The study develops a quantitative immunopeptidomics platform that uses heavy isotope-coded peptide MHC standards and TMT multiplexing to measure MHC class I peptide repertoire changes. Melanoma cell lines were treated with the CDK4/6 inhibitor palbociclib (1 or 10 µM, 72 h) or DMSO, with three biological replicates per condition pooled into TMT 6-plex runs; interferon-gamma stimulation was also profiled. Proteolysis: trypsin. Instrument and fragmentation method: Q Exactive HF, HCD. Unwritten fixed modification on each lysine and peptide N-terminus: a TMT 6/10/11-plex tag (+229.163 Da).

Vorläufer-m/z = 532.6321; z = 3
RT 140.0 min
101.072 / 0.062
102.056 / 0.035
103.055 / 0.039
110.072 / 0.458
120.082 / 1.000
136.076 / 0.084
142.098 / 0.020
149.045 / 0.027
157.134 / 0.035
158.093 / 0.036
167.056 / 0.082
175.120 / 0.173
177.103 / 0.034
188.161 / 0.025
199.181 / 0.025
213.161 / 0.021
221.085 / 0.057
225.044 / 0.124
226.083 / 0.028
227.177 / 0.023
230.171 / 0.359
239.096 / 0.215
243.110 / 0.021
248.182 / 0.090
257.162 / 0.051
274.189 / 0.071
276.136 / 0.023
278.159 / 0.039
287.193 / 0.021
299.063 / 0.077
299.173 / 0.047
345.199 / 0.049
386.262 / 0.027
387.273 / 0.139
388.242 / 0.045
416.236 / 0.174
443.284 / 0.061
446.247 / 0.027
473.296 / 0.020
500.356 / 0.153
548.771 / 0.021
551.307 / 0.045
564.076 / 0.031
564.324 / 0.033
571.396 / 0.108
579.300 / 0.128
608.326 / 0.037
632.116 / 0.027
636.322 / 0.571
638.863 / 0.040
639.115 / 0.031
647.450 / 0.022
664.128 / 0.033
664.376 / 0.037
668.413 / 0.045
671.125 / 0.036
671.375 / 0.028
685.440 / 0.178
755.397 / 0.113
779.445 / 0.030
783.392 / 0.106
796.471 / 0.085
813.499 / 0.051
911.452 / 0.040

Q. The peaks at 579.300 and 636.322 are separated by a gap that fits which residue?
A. The peaks are 57.022 apart, matching glycine (G) with residue mass 57.021.

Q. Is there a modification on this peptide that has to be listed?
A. Nope.

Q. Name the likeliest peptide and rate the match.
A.
- GEYGFQNALIVR [0.99]

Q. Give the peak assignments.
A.
| m/z | ion |
|---|---|
| 101.07 | imm. Q |
| 102.06 | imm. E |
| 120.08 | imm. F |
| 136.08 | imm. Y |
| 158.09 | y1-NH3+ |
| 175.12 | y1+ |
| 199.18 | internal LI-CO |
| 213.16 | internal IV |
| 227.18 | internal LI |
| 230.17 | whole tag |
| 243.11 | internal QN |
| 257.16 | y2-NH3+ |
| 274.19 | y2+ |
| 276.14 | internal FQ |
| 287.19 | b1+ |
| 299.17 | internal NAL |
| 387.27 | y3+ |
| 388.24 | a2+ |
| 416.24 | b2+ |
| 500.36 | y4+ |
| 551.31 | a3+ |
| 571.40 | y5+ |
| 579.30 | b3+ |
| 608.33 | a4+ |
| 636.32 | b4+ |
| 668.41 | y6-NH3+ |
| 685.44 | y6+ |
| 755.40 | a5+ |
| 783.39 | b5+ |
| 796.47 | y7-NH3+ |
| 813.50 | y7+ |
| 911.45 | b6+ |

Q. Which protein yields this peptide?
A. Albumin (ALB, P02769, Bos taurus), residues 422 to 433.

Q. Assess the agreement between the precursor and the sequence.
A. By calculation the m/z is 532.6296, which means an error of +4.7 ppm.

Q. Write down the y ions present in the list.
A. y1, y2, y3, y4, y5, y6 and y7.

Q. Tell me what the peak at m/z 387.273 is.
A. The peak at m/z 387.273 is y3+: the last 3 residues (IVR), charge 1+.